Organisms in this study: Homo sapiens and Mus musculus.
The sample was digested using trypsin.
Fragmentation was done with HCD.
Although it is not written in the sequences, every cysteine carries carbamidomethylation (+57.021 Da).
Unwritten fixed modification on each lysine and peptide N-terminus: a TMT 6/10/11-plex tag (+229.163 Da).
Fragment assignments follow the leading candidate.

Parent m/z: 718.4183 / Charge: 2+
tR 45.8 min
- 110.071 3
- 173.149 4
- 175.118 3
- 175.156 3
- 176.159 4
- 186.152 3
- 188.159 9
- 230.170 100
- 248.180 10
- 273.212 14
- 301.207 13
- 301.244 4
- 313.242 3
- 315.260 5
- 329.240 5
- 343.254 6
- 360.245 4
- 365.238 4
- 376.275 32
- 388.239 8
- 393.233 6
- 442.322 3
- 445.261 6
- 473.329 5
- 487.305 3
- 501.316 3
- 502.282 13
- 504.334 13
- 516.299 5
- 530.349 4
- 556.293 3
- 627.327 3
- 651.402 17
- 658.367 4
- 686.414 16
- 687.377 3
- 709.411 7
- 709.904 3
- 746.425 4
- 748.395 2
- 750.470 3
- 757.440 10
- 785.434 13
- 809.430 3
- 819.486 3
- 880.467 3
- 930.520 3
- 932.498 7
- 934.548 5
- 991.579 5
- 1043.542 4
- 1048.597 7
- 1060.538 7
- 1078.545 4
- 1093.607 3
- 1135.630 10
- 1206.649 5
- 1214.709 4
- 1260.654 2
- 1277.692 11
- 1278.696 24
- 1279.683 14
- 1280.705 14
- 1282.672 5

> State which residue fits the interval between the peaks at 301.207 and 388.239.
Measured gap 87.032 versus residue mass 87.032: a match to serine (S).

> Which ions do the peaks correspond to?
cleaved tag 230.17
a1 273.21
b1 301.21
a2 360.25
y1 376.28
b2 388.24
b3 445.26
y2-NH3 487.31
b4 502.28
y2 504.33
y3 651.40
precursor-H2O++ 709.41
precursor-NH3++ 709.90
y4 750.47
a7 757.44
b7 785.43
y5-H2O 819.49
b8 932.50
y6 934.55
y7 991.58
b9-NH3 1043.54
y8 1048.60
y9 1135.63

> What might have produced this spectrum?
ASGGPSVFQK
Chance of being right: 0.99

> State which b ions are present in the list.
b1, b2, b3, b4, b7 and b8.